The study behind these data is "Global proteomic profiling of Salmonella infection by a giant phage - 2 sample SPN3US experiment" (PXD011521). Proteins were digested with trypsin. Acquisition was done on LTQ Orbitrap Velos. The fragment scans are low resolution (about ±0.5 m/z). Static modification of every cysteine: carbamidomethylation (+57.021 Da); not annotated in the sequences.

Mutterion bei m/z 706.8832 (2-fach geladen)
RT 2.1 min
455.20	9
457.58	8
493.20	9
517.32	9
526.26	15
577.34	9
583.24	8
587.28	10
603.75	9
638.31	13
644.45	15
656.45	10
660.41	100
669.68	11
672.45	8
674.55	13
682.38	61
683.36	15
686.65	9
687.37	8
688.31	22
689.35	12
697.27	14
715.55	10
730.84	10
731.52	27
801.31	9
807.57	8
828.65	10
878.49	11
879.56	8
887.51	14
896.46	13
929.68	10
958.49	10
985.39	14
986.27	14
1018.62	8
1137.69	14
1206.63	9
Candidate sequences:
1. [+42.0106]-LDLAAGVDVQISLG (0.40)
Observed mass: 1411.752 Da
Annotation: 455.20 b4 | 517.32 y5 | 526.26 b5 | 583.24 b6 | 682.38 b7 | 683.36 b7 M+1 | 731.52 y7 | 878.49 b9-H2O | 879.56 b9-H2O M+1 | 887.51 y9 | 896.46 b9 | 958.49 y10 | 1137.69 b11 | 1206.63 b12-H2O